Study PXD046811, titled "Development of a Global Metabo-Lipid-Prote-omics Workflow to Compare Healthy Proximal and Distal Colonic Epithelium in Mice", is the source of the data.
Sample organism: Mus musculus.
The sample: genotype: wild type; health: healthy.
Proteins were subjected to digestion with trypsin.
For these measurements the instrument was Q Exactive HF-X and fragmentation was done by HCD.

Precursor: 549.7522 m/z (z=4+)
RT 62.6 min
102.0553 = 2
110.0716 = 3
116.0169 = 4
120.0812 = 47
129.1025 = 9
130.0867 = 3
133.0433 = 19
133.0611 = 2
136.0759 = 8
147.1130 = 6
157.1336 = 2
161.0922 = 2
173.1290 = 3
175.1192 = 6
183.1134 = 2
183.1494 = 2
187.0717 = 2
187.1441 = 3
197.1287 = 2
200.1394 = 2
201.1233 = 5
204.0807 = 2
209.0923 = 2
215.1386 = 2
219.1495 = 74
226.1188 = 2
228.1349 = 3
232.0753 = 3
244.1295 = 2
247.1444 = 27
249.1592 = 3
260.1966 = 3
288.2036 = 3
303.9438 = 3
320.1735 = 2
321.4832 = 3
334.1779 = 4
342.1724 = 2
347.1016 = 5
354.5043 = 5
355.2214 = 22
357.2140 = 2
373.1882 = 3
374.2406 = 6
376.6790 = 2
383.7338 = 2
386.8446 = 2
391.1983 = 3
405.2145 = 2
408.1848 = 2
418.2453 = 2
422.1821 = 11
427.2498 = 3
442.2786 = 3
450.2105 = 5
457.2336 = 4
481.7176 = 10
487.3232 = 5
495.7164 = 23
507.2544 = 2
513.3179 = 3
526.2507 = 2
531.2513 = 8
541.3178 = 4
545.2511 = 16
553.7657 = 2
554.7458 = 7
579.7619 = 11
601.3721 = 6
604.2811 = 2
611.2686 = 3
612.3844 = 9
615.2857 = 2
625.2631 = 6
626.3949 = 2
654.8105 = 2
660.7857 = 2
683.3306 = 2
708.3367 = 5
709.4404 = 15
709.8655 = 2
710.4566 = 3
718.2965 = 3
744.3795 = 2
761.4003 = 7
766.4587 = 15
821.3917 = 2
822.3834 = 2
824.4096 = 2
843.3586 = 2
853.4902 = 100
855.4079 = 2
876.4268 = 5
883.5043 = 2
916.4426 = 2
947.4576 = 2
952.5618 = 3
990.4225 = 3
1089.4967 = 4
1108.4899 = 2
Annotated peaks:
y1 +K: 147.1130
y2 +L: 260.1966
y3 +N: 374.2406
y4 +L: 487.3232
y5 +N: 601.3721
y6 +C(cam): 761.4003
y7 +D: 876.4268
y8 +A: 947.4576
b2 +YR: 320.1735
b3 +H: 457.2336
b5 +PE: 683.3306
b5^2: 342.1724
b6 +C(cam): 843.3586
b6^2: 422.1821
b7 +F: 990.4225
b7^2: 495.7164
b8 +V: 1089.4967
b8^2: 545.2511
b9^2 +C(cam): 625.2631
b10^2 +A: 660.7857
b11^2 +D: 718.2965
y1-H2O: 129.1025
y1-NH3: 130.0867
y3-NH3: 357.2140
y6-NH3: 744.3795
int. C(cam)AD: 347.1016
imm(E): 102.0553
imm(H): 110.0716
imm(F): 120.0812
imm(C(cam)): 133.0433
imm(Y): 136.0759
Peptide call: YRHPEC(cam)FVC(cam)ADC(cam)NLNLK - 99%
Calculated monoisotopic mass: 2194.9710 Da; Precursor error: +3.9 ppm; Share of listed intensity explained: 33%; Backbone bonds with an ion: 14 of 16; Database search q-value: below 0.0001; Source protein: PDZ and LIM domain protein 3 (Pdlim3, O70209); Protein positions: 264-280; Organism: Mus musculus; Observed mass: 2194.980 Da; Order not fixed by the main ion series: Y1-R2, P4-E5
Probably mixed in: FVSGPPQVIR/2 at m/z 550.32, with y1 175.1192, b2 247.1444, y2 288.2036, b3 334.1779, b4 391.1983, y5 612.3844, y6 709.4404, y7 766.4587, y8 853.4902, y9 952.5618